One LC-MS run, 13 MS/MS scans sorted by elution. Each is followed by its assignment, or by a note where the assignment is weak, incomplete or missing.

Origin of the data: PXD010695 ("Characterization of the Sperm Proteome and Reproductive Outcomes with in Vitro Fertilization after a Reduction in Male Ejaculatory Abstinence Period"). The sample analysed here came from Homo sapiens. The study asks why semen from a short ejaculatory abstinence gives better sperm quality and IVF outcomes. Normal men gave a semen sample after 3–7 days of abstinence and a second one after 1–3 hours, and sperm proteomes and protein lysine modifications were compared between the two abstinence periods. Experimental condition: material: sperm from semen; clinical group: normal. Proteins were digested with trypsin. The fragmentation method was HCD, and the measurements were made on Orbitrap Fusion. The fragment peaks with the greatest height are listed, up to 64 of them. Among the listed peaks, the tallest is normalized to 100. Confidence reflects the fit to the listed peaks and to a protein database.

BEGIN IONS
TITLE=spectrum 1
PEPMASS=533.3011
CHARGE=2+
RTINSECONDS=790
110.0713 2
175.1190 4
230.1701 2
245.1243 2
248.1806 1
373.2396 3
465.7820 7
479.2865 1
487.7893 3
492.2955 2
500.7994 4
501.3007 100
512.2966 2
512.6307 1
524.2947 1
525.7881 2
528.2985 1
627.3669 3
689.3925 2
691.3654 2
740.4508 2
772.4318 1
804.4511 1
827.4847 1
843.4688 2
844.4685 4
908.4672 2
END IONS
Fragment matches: y1 +R 175.1190, y6 689.3925, b4 691.3654, b5 +L 804.4511, y2-NH3 245.1243, b3-CH4SO 528.2985, b4-CH4SO 627.3669, b5-CH4SO 740.4508, b6-CH4SO 827.4847, prec-CH4SO++ 501.3007, prec-H2O++ 524.2947, cleaved tag 230.1701
Best match: (tmt)-M(ox)NTVLSR
Probability correct: 0.90
Monoisotopic mass: 1064.5851 Da | Explained intensity: 77% | Bond coverage: 4 of 6 | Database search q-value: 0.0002 | Taxon: Homo sapiens

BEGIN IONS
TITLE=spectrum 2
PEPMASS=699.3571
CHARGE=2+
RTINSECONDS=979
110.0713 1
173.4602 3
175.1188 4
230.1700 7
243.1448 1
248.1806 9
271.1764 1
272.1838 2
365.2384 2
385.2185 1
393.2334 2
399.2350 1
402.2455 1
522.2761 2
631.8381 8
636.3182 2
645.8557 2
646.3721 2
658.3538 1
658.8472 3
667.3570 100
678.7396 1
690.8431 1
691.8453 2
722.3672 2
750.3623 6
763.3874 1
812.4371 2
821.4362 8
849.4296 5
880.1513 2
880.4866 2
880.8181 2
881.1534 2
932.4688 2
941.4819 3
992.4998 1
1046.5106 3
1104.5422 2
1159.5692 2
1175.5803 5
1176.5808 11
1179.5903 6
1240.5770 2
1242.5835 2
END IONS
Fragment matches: y1 +R 175.1188, y3 +NI 402.2455, b1 +(tmt)-Y 393.2334, b2 +E 522.2761, b3 +N 636.3182, b4 +N 750.3623, b5 +V 849.4296, y2-NH3 271.1764, y3-NH3 385.2185, y7-CH4SO 812.4371, y8-CH4SO 941.4819, b6-CH4SO 932.4688, b7-CH4SO 1046.5106, a1 365.2384, a4 722.3672, a5 821.4362, prec-CH4SO++ 667.3570, prec-NH3++ 690.8431, cleaved tag 230.1700
Best match: (tmt)-YENNVM(ox)NIR
Probability correct: 0.90
Monoisotopic mass: 1396.6972 Da | Explained intensity: 67% | Bond coverage: 7 of 8 | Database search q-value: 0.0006

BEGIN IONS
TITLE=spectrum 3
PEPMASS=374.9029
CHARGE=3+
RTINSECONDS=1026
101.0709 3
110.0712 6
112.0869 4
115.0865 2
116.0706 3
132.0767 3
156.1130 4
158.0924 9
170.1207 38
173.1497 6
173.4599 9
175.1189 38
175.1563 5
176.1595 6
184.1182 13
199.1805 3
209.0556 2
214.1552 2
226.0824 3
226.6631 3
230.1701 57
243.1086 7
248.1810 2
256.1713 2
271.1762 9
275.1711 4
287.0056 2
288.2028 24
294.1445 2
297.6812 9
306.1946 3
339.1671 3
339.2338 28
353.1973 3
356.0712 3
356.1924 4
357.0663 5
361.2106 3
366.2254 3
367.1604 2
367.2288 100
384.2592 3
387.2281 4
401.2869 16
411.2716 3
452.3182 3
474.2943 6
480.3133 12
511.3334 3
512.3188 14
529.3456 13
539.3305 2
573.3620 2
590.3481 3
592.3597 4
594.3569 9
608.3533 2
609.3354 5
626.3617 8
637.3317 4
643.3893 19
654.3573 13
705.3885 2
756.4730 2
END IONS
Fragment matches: y1 +R 175.1189, y2 +L 288.2028, y3 +L 401.2869, y4 +Q 529.3456, y5 +N 643.3893, y6 +I 756.4730, b1 +(tmt)-H 367.2288, b1++ 184.1182, b2 +I 480.3133, b3 +N 594.3569, b3++ 297.6812, y1-NH3 158.0924, y2-NH3 271.1762, y3-NH3 384.2592, y4-H2O 511.3334, y4-NH3 512.3188, y5-NH3 626.3617, b4-NH3 705.3885, b4-NH3++ 353.1973, a1 339.2338, a2 452.3182, internal NQ 243.1086, internal INQ 356.1924, imm Q 101.0709, imm H 110.0712, imm R-NH3 112.0869, cleaved tag 230.1701
Best match: (tmt)-HINQLLR
Probability correct: 0.50
Alternative assignments: (tmt)-HLNQLIR [0.50]
I/L variants: identical fragment masses.

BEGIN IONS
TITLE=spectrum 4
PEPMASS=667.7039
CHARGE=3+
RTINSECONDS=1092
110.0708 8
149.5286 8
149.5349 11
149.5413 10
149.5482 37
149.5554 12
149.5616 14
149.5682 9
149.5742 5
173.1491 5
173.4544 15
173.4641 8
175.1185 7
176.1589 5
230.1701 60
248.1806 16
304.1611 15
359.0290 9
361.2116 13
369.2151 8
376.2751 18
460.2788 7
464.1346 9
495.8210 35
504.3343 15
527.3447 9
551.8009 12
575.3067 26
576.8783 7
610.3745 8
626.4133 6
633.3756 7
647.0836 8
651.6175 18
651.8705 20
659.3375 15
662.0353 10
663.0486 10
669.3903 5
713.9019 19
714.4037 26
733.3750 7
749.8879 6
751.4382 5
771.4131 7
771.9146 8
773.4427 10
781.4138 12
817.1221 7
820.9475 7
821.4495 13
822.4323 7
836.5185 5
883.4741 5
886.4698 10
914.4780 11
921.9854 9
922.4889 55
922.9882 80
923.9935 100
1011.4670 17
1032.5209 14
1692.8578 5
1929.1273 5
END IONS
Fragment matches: y1 +K(tmt) 376.2751, y2 +Q 504.3343, y3 +E 633.3756, y4++ +K(tmt) 495.8210, y8++ 713.9019, y9++ +D 771.4131, y10++ +V 820.9475, b1 +(tmt)-M 361.2116, b2 +V 460.2788, b3 +D 575.3067, b5 +SA 733.3750, b7 +YD 1011.4670, cleaved tag 230.1701, y8++ iso1 714.4037, y9++ iso1 771.9146
Best match: (tmt)-MVDSAYDK(tmt)EQK(tmt)
Probability correct: 0.99
Monoisotopic mass: 2000.0857 Da | Explained intensity: 28% | Bond coverage: 8 of 10 | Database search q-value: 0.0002 | Taxon: Homo sapiens

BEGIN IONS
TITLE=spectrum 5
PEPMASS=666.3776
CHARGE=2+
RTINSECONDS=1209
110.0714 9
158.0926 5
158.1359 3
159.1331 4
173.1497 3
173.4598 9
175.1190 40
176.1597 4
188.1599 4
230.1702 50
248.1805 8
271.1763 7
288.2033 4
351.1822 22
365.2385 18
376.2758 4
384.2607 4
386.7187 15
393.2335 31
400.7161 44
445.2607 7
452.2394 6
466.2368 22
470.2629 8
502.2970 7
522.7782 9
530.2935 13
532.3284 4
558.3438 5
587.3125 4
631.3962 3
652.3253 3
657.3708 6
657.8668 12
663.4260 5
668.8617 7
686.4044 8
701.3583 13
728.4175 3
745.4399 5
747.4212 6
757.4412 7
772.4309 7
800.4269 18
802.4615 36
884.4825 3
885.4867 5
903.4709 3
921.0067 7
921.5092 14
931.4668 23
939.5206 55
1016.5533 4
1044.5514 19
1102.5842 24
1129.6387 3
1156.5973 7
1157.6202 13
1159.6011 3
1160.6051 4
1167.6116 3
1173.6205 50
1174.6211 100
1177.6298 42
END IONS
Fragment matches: y1 +R 175.1190, y2 +L 288.2033, y4 +ML 532.3284, y5 +V 631.3962, y6 +N 745.4399, y7 +G 802.4615, y8 +H 939.5206, y8++ 470.2629, b1 +(tmt)-Y 393.2335, b2 +H 530.2935, b3 +G 587.3125, b4 +N 701.3583, b4++ 351.1822, b5 +V 800.4269, b5++ 400.7161, b6 +M 931.4668, b6++ 466.2368, b7 +L 1044.5514, b7++ 522.7782, y1-NH3 158.0926, y2-NH3 271.1763, y3-NH3 384.2607, y6-NH3 728.4175, a1 365.2385, a2 502.2970, a5 772.4309, a6 903.4709, a7 1016.5533, prec-H2O++ 657.3708, prec-NH3++ 657.8668, imm H 110.0714, cleaved tag 230.1702
Best match: (tmt)-YHGNVMLLR
Probability correct: 0.99
Monoisotopic mass: 1330.7383 Da | Explained intensity: 57% | Bond coverage: 8 of 8 | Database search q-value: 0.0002 | Taxon: Homo sapiens

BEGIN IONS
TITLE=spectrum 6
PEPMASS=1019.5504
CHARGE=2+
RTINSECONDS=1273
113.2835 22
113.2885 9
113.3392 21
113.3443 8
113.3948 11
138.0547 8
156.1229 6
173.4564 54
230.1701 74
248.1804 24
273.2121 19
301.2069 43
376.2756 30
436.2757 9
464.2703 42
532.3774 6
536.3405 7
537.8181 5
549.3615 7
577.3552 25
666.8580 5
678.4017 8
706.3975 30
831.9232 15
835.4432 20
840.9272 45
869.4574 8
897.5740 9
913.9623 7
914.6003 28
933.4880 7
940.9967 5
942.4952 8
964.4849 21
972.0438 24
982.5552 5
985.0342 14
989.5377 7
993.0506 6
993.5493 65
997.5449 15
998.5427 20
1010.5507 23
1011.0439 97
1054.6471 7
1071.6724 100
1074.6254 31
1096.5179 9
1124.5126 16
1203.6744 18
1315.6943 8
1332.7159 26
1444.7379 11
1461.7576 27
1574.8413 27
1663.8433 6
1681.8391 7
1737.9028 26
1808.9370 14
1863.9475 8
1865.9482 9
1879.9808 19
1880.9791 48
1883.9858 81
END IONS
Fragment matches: y1 +K(tmt) 376.2756, y2 +R 532.3774, y6 914.6003, y7 +C(cam) 1074.6254, y7++ 537.8181, y8 +E 1203.6744, y9 +E 1332.7159, y9++ 666.8580, y10 +E 1461.7576, y11 +L 1574.8413, y12 +Y 1737.9028, y12++ 869.4574, b1 +(tmt)-A 301.2069, b2 +Y 464.2703, b3 +L 577.3552, b4 +E 706.3975, b5 +E 835.4432, b6 +E 964.4849, b7 +C(cam) 1124.5126, b12++ 831.9232, y6-NH3 897.5740, y9-NH3 1315.6943, y10-NH3 1444.7379, a1 273.2121, a2 436.2757, a3 549.3615, a4 678.4017, a7 1096.5179, prec-H2O++ 1010.5507, prec-NH3++ 1011.0439, cleaved tag 230.1701
Best match: (tmt)-AYLEEEC(cam)PATLRK(tmt)
Probability correct: 0.90
Monoisotopic mass: 2037.0971 Da | Explained intensity: 51% | Bond coverage: 9 of 12 | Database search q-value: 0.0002 | Taxon: Homo sapiens

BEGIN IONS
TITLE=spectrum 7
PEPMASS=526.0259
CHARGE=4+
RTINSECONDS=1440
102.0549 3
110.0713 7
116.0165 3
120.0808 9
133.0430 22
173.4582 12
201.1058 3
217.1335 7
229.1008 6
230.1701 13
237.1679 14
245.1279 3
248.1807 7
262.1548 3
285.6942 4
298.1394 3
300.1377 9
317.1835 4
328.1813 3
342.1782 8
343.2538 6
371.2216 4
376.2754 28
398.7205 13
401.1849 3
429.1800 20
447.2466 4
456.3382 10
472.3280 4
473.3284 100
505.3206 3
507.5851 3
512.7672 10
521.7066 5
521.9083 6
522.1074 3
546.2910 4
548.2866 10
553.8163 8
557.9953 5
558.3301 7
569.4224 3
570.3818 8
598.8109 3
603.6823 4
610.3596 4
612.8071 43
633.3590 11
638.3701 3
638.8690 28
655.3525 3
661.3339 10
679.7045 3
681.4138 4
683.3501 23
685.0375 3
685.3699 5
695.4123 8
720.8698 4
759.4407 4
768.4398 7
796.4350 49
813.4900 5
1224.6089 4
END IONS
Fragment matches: y1 +K(tmt) 376.2754, y2 +P 473.3284, y2++ 237.1679, y3 +C(cam) 633.3590, y3++ 317.1835, b3 +(tmt)-GVC(cam) 546.2910, b4 +H 683.3501, b4++ 342.1782, b5 +I 796.4350, b5++ 398.7205, b6++ +P 447.2466, b7++ +M 512.7672, b8++ +A 548.2866, b9 +E 1224.6089, b9++ 612.8071, b10++ +P 661.3339, a4 655.3525, a5 768.4398, internal PM-CO 201.1058, internal PF-CO 217.1335, internal PM 229.1008, internal PF 245.1279, internal AEP 298.1394, internal PMA 300.1377, internal PMAE 429.1800, imm E 102.0549, imm H 110.0713, imm F 120.0808, imm C(cam) 133.0430, cleaved tag 230.1701
Best match: (tmt)-GVC(cam)HIPMAEPFC(cam)PK(tmt)
Probability correct: 0.99
Monoisotopic mass: 2100.0724 Da | Explained intensity: 71% | Bond coverage: 11 of 13 | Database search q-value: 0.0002 | Taxon: Homo sapiens

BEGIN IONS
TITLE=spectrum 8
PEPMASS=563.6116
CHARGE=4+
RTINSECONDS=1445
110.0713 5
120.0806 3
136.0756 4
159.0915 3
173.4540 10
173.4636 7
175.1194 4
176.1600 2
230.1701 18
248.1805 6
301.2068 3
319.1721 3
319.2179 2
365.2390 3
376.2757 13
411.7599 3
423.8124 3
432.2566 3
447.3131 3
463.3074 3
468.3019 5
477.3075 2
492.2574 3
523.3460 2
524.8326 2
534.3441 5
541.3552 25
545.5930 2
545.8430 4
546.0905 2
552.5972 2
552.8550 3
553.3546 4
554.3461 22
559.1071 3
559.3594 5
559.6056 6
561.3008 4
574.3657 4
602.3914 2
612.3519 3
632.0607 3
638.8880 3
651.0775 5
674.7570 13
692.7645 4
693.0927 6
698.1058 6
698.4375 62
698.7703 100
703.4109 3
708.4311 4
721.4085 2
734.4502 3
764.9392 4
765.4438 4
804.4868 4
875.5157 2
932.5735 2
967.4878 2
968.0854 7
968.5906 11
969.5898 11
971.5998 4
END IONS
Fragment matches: y1 +K(tmt) 376.2757, y3++ +LK(tmt) 423.8124, y5++ +EE 552.8550, y6++ +V 602.3914, y10+++ 651.0775, b1 +(tmt)-A 301.2068, b5++ 524.8326, b6++ +V 574.3657, b7++ +E 638.8880, b8++ +E 703.4109, prec-H2O++++ 559.1071, prec-NH3++++ 559.3594, imm Y 136.0756, cleaved tag 230.1701, y5++ iso1 553.3546, prec-NH3++++ iso1 559.6056
Best match: (tmt)-AYINK(tmt)VEELK(tmt)K(tmt)
Probability correct: 0.90
Monoisotopic mass: 2250.4123 Da | Explained intensity: 17% | Bond coverage: 6 of 10 | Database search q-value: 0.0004 | Taxon: Homo sapiens

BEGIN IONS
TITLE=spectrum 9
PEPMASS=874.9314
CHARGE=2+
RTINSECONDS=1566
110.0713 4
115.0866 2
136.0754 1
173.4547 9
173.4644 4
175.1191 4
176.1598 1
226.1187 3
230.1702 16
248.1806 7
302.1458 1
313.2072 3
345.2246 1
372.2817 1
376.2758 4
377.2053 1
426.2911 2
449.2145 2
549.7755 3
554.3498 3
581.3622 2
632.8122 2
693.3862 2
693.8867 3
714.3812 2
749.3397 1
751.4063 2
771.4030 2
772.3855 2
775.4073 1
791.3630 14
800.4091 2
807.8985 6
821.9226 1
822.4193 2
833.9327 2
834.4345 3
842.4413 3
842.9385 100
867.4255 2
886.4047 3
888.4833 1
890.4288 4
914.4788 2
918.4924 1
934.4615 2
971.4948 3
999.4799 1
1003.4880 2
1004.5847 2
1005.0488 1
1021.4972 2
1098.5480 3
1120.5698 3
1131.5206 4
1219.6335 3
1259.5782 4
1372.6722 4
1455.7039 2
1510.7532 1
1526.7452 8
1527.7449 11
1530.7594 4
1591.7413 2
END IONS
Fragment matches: y1 +R 175.1191, y7 751.4063, y8 +Y 914.4788, y9 +G 971.4948, y10 +C(cam) 1131.5206, y11 +Q 1259.5782, y12 +L 1372.6722, b1 +(tmt)-M(ox) 377.2053, y3-NH3 302.1458, y4-NH3 449.2145, b2-CH4SO 426.2911, b3-CH4SO 554.3498, b4-CH4SO 714.3812, b5-CH4SO 771.4030, b6-CH4SO 934.4615, b7-CH4SO 1021.4972, b8-CH4SO 1120.5698, b9-CH4SO 1219.6335, b12-CH4SO 1510.7532, prec-CH4SO++ 842.9385, imm Y 136.0754, cleaved tag 230.1702
Best match: (tmt)-M(ox)LQC(cam)GYSVVFGSR
Probability correct: 0.90
Monoisotopic mass: 1747.8589 Da | Explained intensity: 55% | Bond coverage: 7 of 12 | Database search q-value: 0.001 | Taxon: Homo sapiens

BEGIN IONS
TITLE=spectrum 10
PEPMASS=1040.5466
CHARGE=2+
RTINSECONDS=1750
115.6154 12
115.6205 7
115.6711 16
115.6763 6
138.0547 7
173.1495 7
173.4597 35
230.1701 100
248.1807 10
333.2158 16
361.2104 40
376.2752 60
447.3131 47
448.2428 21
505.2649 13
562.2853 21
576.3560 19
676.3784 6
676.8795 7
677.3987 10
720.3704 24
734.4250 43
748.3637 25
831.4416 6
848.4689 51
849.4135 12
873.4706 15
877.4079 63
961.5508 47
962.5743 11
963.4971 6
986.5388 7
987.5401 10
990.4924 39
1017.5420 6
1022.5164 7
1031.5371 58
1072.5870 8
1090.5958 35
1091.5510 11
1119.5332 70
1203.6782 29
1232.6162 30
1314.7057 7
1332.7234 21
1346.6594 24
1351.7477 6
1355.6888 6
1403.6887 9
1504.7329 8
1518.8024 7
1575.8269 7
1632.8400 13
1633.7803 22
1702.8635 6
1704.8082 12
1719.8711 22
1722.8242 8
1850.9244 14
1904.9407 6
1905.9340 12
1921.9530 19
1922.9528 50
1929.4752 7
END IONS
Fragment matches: y1 +K(tmt) 376.2752, y2 +A 447.3131, y3 +E 576.3560, y4 +T 677.3987, y5 +G 734.4250, y6 +N 848.4689, y7 +L 961.5508, y8 +E 1090.5958, y9 +L 1203.6782, y10 +E 1332.7234, y11 +W 1518.8024, y12 +G 1575.8269, y13 +G 1632.8400, y14 +S 1719.8711, b1 +(tmt)-M 361.2104, b2 +S 448.2428, b3 +G 505.2649, b4 +G 562.2853, b5 +W 748.3637, b6 +E 877.4079, b7 +L 990.4924, b8 +E 1119.5332, b9 +L 1232.6162, b10 +N 1346.6594, b11 +G 1403.6887, b12 +T 1504.7329, b13 +E 1633.7803, b14 +A 1704.8082, y6-NH3 831.4416, y8-H2O 1072.5870, y10-H2O 1314.7057, y14-NH3 1702.8635, a1 333.2158, a5 720.3704, a6 849.4135, prec-H2O++ 1031.5371, cleaved tag 230.1701
Best match: (tmt)-MSGGWELELNGTEAK(tmt)
Probability correct: 0.99
Monoisotopic mass: 2079.0712 Da | Explained intensity: 77% | Bond coverage: 14 of 14 | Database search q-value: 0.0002 | Taxon: Homo sapiens

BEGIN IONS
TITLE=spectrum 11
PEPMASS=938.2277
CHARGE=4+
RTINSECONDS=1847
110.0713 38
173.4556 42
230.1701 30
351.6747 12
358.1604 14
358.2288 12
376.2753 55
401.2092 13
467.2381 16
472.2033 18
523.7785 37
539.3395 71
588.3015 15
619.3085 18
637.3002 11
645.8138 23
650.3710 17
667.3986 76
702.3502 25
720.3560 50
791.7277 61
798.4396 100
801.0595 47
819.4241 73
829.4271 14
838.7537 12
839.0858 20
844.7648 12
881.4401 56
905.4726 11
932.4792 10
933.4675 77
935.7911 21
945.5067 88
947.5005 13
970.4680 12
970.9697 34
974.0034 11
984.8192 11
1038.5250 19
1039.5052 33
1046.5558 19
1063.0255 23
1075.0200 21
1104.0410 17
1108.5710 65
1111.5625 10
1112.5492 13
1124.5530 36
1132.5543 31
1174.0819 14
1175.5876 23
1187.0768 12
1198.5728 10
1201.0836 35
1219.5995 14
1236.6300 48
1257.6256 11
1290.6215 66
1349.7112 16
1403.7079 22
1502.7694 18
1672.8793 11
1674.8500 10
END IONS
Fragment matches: y1 +K(tmt) 376.2753, y2 +Y 539.3395, y3 +Q 667.3986, y4 +M 798.4396, y5 +F 945.5067, y6 +Y 1108.5710, y7 +Q 1236.6300, y8 +I 1349.7112, y11 +MGH 1674.8500, y13++ +HE 970.9697, y14++ +H 1039.5052, y15++ +A 1075.0200, y16++ +V 1124.5530, y17++ +V 1174.0819, b1 +(tmt)-Q 358.2288, b3 +C(cam)T 619.3085, b4 +T 720.3560, b5 +V 819.4241, b6 +N 933.4675, b7 +L 1046.5558, b8 +E 1175.5876, b9 +D 1290.6215, b10 +L 1403.7079, b11 +V 1502.7694, b13 +VA 1672.8793, b14++ +H 905.4726, b15++ +H 974.0034, b16++ +E 1038.5250, b17++ +M 1104.0410, b18++ +G 1132.5543, b19++ +H 1201.0836, b19+++ 801.0595, b20++ +I 1257.6256, b20+++ 838.7537, b21+++ +Q 881.4401, b22+++ +Y 935.7911, b23+++ +F 984.8192, y3-NH3 650.3710, y7-NH3 1219.5995, b4-H2O 702.3502, internal LED 358.1604, internal NLED 472.2033, imm H 110.0713, cleaved tag 230.1701, b20+++ iso1 839.0858
Best match: (tmt)-QC(cam)TTVNLEDLVVAHHEMGHIQYFMQYK(tmt)
Probability correct: 0.90
Monoisotopic mass: 3748.8570 Da | Explained intensity: 81% | Bond coverage: 25 of 26 | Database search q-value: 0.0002 | Taxon: Homo sapiens

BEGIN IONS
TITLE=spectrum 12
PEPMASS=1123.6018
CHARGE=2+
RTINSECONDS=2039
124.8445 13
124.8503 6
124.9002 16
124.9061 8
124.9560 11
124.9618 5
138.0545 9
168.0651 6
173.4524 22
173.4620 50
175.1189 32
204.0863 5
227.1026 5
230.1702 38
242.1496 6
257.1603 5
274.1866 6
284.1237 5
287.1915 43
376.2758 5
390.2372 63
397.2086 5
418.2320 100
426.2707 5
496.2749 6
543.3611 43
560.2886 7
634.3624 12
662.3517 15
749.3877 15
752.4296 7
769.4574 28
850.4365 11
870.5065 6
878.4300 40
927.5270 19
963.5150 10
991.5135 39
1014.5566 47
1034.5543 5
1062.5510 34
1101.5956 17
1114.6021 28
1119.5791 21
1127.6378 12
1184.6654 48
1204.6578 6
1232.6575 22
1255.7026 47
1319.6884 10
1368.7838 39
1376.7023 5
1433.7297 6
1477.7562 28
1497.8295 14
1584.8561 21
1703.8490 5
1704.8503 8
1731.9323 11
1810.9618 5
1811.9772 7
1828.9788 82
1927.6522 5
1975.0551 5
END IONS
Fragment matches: y1 +R 175.1189, y2 +V 274.1866, y5 +GLV 543.3611, y7 +PE 769.4574, y8 +T 870.5065, y9 +G 927.5270, y10 +S 1014.5566, y11 +L 1127.6378, y12 +G 1184.6654, y13 +A 1255.7026, y14 +L 1368.7838, y15 +E 1497.8295, y16 +S 1584.8561, y17 +F 1731.9323, y18 +P 1828.9788, b1 +(tmt)-G 287.1915, b2 +M 418.2320, b4 +PF 662.3517, b5 +S 749.3877, b6 +E 878.4300, b7 +L 991.5135, b8 +A 1062.5510, b9 +G 1119.5791, b10 +L 1232.6575, b11 +S 1319.6884, b12 +G 1376.7023, b13 +T 1477.7562, b15 +PE 1703.8490, y2-NH3 257.1603, y7-NH3 752.4296, y18-H2O 1810.9618, a2 390.2372, a4 634.3624, a6 850.4365, a7 963.5150, a8 1034.5543, a10 1204.6578, prec-H2O++ 1114.6021, internal PE 227.1026, internal LAG 242.1496, internal PEG 284.1237, internal PEGL 397.2086, internal PEGLV 496.2749, cleaved tag 230.1702, b15 iso1 1704.8503, y18-H2O iso1 1811.9772
Best match: (tmt)-GMPFSELAGLSGTPEGLVVR
Probability correct: 0.99
Monoisotopic mass: 2245.1979 Da | Explained intensity: 84% | Bond coverage: 16 of 19 | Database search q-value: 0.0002 | Taxon: Homo sapiens

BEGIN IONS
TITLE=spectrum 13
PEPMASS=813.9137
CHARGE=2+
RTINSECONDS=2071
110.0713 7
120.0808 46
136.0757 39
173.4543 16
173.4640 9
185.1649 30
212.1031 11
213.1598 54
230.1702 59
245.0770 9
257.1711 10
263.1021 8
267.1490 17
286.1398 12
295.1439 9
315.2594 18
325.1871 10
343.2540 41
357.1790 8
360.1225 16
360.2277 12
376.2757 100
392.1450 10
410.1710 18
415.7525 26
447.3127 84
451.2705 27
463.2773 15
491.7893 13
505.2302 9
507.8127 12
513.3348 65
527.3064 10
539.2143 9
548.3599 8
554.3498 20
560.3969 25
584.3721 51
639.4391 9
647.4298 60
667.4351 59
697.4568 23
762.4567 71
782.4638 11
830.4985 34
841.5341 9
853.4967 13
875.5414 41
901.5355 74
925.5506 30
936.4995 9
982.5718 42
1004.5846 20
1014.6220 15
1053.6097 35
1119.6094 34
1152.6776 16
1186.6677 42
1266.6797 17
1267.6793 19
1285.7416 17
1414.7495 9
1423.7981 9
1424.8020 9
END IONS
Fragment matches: y1 +K(tmt) 376.2757, y3 +AT 548.3599, y5 +SF 782.4638, y6 +A 853.4967, b3 +(ac)-MEG 360.1225, imm F 120.0808, cleaved tag 230.1702
Best match: (ac)-MEGLSDVASFATK(tmt)
Probability correct: 0.85
Monoisotopic mass: 1625.8174 Da | Explained intensity: 15% | Bond coverage: 5 of 12 | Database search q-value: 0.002 | Taxon: Homo sapiens
Probably co-isolated: (tmt)-IPNIYAIGDVVAGPMLAHK(tmt)/3 at m/z 813.14, with y2 513.3348, b3 554.3498, y3 584.3721, b4 667.4351, y4 697.4568, b5 830.4985, b6 901.5355, y6 925.5506, y7 982.5718, b7 1014.6220, y8 1053.6097, y9 1152.6776, b9 1186.6677, b10 1285.7416, y12 1423.7981